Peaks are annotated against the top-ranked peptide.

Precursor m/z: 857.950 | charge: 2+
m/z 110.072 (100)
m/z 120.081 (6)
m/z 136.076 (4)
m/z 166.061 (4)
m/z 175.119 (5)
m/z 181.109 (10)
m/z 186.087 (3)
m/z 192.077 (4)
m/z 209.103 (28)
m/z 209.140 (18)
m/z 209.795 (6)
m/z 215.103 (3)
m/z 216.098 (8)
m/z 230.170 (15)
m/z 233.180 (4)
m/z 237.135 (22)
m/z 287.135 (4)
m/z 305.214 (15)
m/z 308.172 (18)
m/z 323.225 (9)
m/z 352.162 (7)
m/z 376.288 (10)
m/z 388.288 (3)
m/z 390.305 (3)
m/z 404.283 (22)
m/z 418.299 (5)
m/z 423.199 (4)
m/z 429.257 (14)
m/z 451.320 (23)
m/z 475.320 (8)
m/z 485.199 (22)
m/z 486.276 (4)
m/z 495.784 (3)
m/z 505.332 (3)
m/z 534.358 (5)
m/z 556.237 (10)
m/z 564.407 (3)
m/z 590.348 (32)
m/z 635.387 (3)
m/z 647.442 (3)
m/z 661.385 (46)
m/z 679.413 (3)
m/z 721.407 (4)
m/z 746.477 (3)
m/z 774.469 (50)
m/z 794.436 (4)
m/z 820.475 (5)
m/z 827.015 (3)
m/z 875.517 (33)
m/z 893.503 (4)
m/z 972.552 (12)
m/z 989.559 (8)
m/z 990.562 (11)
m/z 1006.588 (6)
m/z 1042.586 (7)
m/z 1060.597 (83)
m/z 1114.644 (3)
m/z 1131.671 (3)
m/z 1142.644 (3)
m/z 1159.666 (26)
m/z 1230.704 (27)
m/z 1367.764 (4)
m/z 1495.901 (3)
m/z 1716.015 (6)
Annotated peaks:
485.199: y4
556.237: y5
404.283: b1
475.320: b2
590.348: b3
661.385: b4
774.469: b5
875.517: b6
989.559: b7
1060.597: b8
1159.666: b9
1230.704: b10
1367.764: b11
1042.586: b8-18
1142.644: b9-17
376.288: a1
746.477: a5
1131.671: a9
181.109: int(AH-28)
186.087: int(NA)
209.103: int(AH)
209.140: int(HV-28)
215.103: int(VD)
216.098: int(TN)
237.135: int(HV)
287.135: int(TNA)
308.172: int(VAH)
352.162: int(HVD)
423.199: int(AHVD)
110.072: Imm-H
305.214: cleaved tag
Sequence: (tmtpro)-VADALTNAVAHVDD, firm
Mods: a TMTpro tag on the N-terminus
Molecular formula: C67[13C]7H120N18[15N]2O26
Calculated monoisotopic mass: 1713.8858 Da
Cleavages seen: 11 of 13
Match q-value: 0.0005
Taxon: Homo sapiens
Residues whose order the peaks leave open: V12-D14

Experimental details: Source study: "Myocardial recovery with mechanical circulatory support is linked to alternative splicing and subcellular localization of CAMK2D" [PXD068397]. Derived from Homo sapiens. The proteins had been digested by trypsin. Run on Q Exactive HF-X. Multiply charged fragments may be listed at their singly charged m/z, since the data were charge-deconvoluted.